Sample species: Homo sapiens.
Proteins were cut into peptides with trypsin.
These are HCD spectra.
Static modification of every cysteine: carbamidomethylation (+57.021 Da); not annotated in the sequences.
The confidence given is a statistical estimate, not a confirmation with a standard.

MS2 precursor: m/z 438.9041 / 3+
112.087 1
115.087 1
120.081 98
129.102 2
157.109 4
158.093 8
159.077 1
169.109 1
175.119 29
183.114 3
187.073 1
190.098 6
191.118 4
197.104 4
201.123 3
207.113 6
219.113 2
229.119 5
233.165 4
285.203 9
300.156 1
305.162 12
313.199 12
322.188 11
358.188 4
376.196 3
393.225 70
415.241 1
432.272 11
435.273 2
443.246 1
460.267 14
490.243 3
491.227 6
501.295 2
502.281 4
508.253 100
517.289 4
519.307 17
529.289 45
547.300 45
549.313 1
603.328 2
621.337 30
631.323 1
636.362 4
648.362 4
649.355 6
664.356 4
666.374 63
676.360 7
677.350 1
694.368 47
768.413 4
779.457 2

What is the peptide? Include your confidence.
#1 RGVFSFLDAFR (prob. 0.99)

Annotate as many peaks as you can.
508.25 -> y4, 120.08 -> imm F, 393.23 -> y3, 666.37 -> a6, 694.37 -> b6, 547.30 -> b5, 529.29 -> b5-H2O, 621.34 -> y5, 175.12 -> y1, 519.31 -> a5, 460.27 -> b4, 313.20 -> b3, 305.16 -> y2-NH3, 322.19 -> y2, 432.27 -> a4, 285.20 -> a3, 158.09 -> y1-NH3, 676.36 -> b6-H2O, 491.23 -> y4-NH3, 229.12 -> internal-LD, 191.12 -> internal-AF-CO, 157.11 -> y1-H2O, 197.10 -> b2-NH3, 768.41 -> y6, 376.20 -> y3-NH3, 201.12 -> internal-LD-CO, 490.24 -> y4-H2O, 219.11 -> internal-AF, 603.33 -> y5-H2O, 300.16 -> internal-LDA, 187.07 -> internal-DA, 112.09 -> imm R-NH3, 159.08 -> internal-DA-CO, 443.25 -> b4-NH3

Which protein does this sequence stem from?
Amyloid-beta A4 precursor protein-binding family B member 3 (APBB3, O95704), residues 467 to 477.

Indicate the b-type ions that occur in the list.
b3, b4, b5 and b6.

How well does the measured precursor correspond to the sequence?
A theoretical m/z of 438.9033 puts the error at +1.8 ppm.